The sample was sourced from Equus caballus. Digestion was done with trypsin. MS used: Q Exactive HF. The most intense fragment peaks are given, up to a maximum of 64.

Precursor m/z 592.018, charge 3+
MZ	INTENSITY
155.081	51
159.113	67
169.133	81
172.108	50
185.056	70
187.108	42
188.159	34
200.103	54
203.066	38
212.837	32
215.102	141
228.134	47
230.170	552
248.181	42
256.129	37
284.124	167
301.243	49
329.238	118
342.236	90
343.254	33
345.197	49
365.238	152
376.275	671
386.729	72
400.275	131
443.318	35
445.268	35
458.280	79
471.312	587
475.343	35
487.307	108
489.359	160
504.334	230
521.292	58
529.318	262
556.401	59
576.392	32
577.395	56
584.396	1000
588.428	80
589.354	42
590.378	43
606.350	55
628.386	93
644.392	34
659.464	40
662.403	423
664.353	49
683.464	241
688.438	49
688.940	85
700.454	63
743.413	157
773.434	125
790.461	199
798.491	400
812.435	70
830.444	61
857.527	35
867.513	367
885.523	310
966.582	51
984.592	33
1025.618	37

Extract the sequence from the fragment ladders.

Precursor m/z 592.018, charge 3+, neutral mass 1773.032 Da.

y fragments, read from the C-terminus, starting with one water and one proton (19.018):
y1 376.275: +357.257 = K(+229.16)
y2 504.334: +128.059 = Q
y4 662.403: +158.069 = possibly A + S, or G + T
y5 790.461: +128.058 = Q
Going from the last y ion to the whole peptide (MH+): 983.58 = a stretch that the mass alone does not identify

Stepping through the b ions from the N-terminus, beginning from a proton (1.007):
b1 329.238: +328.231 = V with the terminal +229.16
b2 400.275: +71.037 = A
b3 471.312: +71.037 = A
b4 584.396: +113.084 = L/I
b5 683.464: +99.068 = V
b6 798.491: +115.027 = D
b7 885.523: +87.032 = S
b8 984.592: +99.069 = V

The steps fix (tmt)-VAALVDSVQ(158.069 Da)QK(tmt), where a mass stands for residues that they leave open. L is written for L/I.

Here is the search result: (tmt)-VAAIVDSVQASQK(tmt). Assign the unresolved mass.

AS accounts for the 158.069 gap (calc. 158.069).
Its calculated mass is 1773.040 Da, and the precursor gives 1773.032.

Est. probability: 0.99
Annotated peaks: 159.113 int SV-CO, 172.108 int QA-CO, 185.056 int DS-H2O, 187.108 int SV, 200.103 int QA, 203.066 int DS, 215.102 int VD, 228.134 int VQ, 230.170 cleaved tag, 301.243 a1, 329.238 b1, 376.275 y1, 386.729 y5-H2O++, 400.275 b2, 443.318 a3, 445.268 y6++, 471.312 b3, 487.307 y2-NH3, 504.334 y2, 556.401 a4, 584.396 b4, 644.392 y4-H2O, 662.403 y4, 683.464 b5, 773.434 y5-NH3, 790.461 y5, 798.491 b6, 857.527 a7, 867.513 b7-H2O, 885.523 b7, 966.582 b8-H2O, 984.592 b8